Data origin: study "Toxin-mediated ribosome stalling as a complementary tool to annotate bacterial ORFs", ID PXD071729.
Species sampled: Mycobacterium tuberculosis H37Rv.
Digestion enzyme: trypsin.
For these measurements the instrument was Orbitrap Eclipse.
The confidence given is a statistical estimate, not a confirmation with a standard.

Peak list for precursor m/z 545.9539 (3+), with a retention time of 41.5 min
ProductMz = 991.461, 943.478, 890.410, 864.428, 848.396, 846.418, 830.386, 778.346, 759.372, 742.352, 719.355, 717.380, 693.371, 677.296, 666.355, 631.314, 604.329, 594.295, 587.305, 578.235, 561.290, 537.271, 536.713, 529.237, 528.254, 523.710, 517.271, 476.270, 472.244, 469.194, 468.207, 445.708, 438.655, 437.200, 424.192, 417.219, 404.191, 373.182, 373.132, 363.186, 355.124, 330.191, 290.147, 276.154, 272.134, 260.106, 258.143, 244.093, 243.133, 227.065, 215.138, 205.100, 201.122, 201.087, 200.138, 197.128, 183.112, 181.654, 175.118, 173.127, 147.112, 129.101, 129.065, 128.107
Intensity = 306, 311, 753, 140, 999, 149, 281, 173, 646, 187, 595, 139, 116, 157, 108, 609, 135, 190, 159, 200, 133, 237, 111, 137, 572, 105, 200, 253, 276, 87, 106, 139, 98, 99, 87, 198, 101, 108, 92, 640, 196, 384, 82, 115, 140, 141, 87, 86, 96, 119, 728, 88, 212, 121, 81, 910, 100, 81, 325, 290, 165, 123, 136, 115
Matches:
1. TGGHAVAVPEEDKGLR (confidence 0.90)
Precursor mass error: +1.4 ppm
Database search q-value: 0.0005
Precursor neutral mass: 1634.840 Da
Explained peaks: 175.118: y1 | 424.192: b5 | 472.244: y8(2+) | 594.295: b7 | 693.371: b8 | 717.380: y6 | 846.418: y7 | 943.478: y8
Probably mixed in: VTMQNLNDR (2+, m/z 545.77): 201.122: b2 | 517.271: y4 | 631.314: y5 | 759.372: y6 | 890.410: y7 | 991.461: y8